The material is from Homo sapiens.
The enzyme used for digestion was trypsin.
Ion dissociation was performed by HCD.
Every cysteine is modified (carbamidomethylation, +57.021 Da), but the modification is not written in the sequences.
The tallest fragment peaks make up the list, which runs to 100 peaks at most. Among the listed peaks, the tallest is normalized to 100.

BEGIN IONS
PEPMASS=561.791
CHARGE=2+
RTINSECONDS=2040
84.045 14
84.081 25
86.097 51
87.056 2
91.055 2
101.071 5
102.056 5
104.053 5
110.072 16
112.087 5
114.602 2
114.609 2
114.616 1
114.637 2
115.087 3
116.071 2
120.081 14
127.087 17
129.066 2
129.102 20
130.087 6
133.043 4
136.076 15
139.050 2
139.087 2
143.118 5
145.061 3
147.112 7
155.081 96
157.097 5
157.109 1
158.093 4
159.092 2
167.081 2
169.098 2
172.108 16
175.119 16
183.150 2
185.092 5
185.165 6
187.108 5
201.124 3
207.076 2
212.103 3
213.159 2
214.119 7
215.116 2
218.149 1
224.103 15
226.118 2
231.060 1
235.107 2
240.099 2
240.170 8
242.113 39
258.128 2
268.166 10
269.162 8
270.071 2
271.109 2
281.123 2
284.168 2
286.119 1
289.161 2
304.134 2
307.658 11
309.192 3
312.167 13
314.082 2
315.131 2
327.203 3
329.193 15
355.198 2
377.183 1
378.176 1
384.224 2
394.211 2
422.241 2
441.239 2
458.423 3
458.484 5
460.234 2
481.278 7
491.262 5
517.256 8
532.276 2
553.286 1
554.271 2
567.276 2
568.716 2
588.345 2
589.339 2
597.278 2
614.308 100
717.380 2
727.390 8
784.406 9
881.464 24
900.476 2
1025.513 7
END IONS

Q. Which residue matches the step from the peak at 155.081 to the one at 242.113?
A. Observed difference: 87.032. Matching residue: serine (S). Residue mass: 87.032.

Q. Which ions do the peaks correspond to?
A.
175.119 → y(1)
329.193 → y(3)
460.234 → y(4)
517.256 → y(5)
614.308 → y(6)
307.658 → y(6)^2+
727.390 → y(7)
784.406 → y(8)
881.464 → y(9)
441.239 → y(9)^2+
1025.513 → y(11)
155.081 → b(2)
242.113 → b(3)
157.109 → y(1)-H2O
158.093 → y(1)-NH3
215.116 → y(2)-NH3
312.167 → y(3)-NH3
597.278 → y(6)-NH3
224.103 → b(3)-H2O
378.176 → b(5)-H2O
491.262 → b(6)-H2O
127.087 → a(2)
214.119 → a(3)
145.061 → internal-GS
157.097 → internal-SP-CO
167.081 → internal-SP-H2O
185.092 → internal-SP
268.166 → internal-PGL
355.198 → internal-SPGL
422.241 → internal-PGLPG
86.097 → Imm-L/I
104.053 → Imm-M
112.087 → Imm-R-NH3

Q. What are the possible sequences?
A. PGSPGLPGMPGR, near certain

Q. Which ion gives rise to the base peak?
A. The ion y(6) gives the peak at m/z 614.308; it corresponds to the last 6 residues (PGMPGR), charge 1+.

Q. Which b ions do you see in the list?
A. b2 and b3.